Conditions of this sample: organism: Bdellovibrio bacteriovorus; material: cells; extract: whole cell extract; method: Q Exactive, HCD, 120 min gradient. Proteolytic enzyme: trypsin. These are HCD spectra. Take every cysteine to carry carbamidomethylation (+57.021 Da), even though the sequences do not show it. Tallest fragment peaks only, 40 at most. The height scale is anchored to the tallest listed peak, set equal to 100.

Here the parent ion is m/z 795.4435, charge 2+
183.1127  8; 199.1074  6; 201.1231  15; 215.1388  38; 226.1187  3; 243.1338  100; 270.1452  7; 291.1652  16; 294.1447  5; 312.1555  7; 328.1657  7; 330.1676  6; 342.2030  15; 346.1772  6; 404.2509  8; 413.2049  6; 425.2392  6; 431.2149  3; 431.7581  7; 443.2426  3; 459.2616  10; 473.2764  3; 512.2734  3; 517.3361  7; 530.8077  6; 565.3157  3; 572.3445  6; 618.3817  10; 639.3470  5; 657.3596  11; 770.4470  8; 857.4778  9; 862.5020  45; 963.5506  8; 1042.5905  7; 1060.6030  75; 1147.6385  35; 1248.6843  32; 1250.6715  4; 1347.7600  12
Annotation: 183.11: VT-H2O internal; 199.11: PT internal; 201.12: VT internal; 215.14: a2+; 243.13: b2+; 291.17: y3+; 312.16: EVT-H2O internal; 328.17: TPF-H2O internal; 330.17: EVT internal; 342.20: b3+; 346.18: TPF internal; 404.25: y4+; 425.24: b4-H2O+; 431.76: y8++; 459.26: PFTL internal; 473.28: y9-H2O++; 512.27: b5-H2O+; 517.34: y5+; 530.81: y10++; 565.32: y11-H2O++; 572.34: PFTLI internal; 618.38: y6+; 657.36: PTPFTL internal; 862.50: y8+; 963.55: y9+; 1042.59: y10-H2O+; 1060.60: y10+; 1147.64: y11+; 1248.68: y12+; 1347.76: y13+
First choice: LEVTSPTPFTLISGK - near certain, 99%
Elemental formula: C73H120N16O23
Calculated mass: 1588.8712 Da
Explained intensity: 91%
Bonds covered: 10 of 14
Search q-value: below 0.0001
Measured neutral mass: 1588.872 Da